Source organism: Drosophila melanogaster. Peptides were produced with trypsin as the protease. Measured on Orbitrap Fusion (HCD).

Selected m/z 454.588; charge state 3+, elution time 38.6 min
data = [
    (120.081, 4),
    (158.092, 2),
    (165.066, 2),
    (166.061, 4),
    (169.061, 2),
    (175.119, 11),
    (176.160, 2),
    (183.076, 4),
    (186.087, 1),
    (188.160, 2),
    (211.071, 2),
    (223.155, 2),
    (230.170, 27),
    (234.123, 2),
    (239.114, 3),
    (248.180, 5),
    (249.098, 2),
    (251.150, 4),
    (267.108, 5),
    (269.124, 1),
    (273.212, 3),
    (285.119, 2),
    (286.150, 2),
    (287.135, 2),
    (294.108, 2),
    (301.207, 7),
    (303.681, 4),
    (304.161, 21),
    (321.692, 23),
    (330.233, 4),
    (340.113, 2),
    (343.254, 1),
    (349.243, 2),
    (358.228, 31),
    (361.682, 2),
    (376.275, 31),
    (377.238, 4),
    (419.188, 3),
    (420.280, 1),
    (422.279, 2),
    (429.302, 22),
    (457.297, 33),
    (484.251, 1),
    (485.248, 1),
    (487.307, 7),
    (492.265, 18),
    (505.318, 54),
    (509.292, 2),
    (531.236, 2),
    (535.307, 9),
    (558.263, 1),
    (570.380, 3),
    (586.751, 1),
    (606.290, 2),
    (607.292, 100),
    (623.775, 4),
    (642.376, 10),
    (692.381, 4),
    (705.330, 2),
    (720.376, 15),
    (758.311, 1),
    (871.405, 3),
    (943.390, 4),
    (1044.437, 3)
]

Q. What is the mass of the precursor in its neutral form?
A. The neutral mass is 1360.742 Da, from (m/z − 1.00728) × 3.

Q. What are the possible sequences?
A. (tmt)-FDDIHEK(tmt) (0.99)

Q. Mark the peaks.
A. 120.081 immonium F, 223.155 internal-IH-CO, 230.170 intact tag, 239.114 internal-HE-CO, 249.098 internal-HE-H2O, 251.150 internal-IH, 267.108 internal-HE, 321.692 y3++, 349.243 a1+, 376.275 y1+, 377.238 b1+, 484.251 y6-H2O++, 487.307 y2-H2O+, 492.265 b2+, 505.318 y2+, 607.292 b3+, 642.376 y3+, 692.381 a4+, 720.376 b4+

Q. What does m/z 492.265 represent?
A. At m/z 492.265: b2+, corresponding to the first 2 residues (FD), charge 1+.

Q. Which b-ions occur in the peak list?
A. b1, b2, b3 and b4.

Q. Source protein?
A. IP21319p (CG14103, Q0E8D0), residues 5 to 11.

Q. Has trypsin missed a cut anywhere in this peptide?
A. No site was missed.